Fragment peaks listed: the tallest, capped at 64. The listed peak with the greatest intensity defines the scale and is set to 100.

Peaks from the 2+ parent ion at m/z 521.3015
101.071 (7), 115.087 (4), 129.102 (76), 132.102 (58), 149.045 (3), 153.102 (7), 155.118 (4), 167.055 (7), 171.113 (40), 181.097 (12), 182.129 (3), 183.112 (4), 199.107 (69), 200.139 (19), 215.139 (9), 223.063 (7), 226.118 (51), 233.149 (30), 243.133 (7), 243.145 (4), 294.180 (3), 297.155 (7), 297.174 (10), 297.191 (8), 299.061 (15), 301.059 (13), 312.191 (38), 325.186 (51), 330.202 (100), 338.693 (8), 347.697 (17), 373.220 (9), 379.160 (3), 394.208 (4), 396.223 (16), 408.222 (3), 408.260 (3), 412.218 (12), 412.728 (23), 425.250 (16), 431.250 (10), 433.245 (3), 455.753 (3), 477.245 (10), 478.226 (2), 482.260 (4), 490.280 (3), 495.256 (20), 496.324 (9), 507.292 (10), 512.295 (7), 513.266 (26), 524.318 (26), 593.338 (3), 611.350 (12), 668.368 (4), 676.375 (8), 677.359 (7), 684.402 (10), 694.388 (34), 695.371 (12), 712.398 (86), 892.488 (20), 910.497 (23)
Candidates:
* KAPQVSTPTL: confident
Molecular formula: C46H80N12O15
Monoisotopic mass: 1040.5866 Da
Cleavages seen: 8 of 9
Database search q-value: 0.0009
From protein: Albumin (ALB, P35747)
Position in protein: 437-446
Species: Equus caballus
Neutral mass: 1040.588 Da
Termini: one end was not made by the enzyme
Order not fixed by the main ion series: K1-A2
Interpreted peaks:
- 132.102: y1
- 233.149: y2
- 330.202: y3
- 431.250: y4
- 200.139: b2
- 297.191: b3
- 425.250: b4
- 524.318: b5
- 611.350: b6
- 712.398: b7
- 910.497: b9
- 455.753: b9²⁺
- 215.139: y2-H2O
- 312.191: y3-H2O
- 182.129: b2-H2O
- 183.112: b2-NH3
- 408.222: b4-NH3
- 507.292: b5-NH3
- 593.338: b6-H2O
- 297.174: b6-H2O²⁺
- 694.388: b7-H2O
- 695.371: b7-NH3
- 347.697: b7-H2O²⁺
- 396.223: b8-H2O²⁺
- 892.488: b9-H2O
- 496.324: a5
- 684.402: a7
- 512.295: precursor-H2O²⁺
- 171.113: TP-CO internal
- 181.097: TP-H2O internal
- 199.107: TP internal
- 226.118: PQ internal
- 297.155: APQ internal
- 325.186: PQV internal
- 412.218: PQVS internal
- 513.266: PQVST internal
- 101.071: imm(Q)

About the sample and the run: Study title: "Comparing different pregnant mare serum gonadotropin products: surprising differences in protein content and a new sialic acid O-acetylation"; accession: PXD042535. The sample was obtained from Equus caballus. 50 µg of each product digested by modified FASP (3K MWCO filter, DTT reduction, iodoacetamide alkylation) with trypsin or GluC for 16 h, C18 ZipTip desalting; LC-MS/MS on Q Exactive. Sample conditions: material: pregnant mare serum gonadotropin product; product: company D. Protease: trypsin. Tandem mass spectra were obtained on Q Exactive.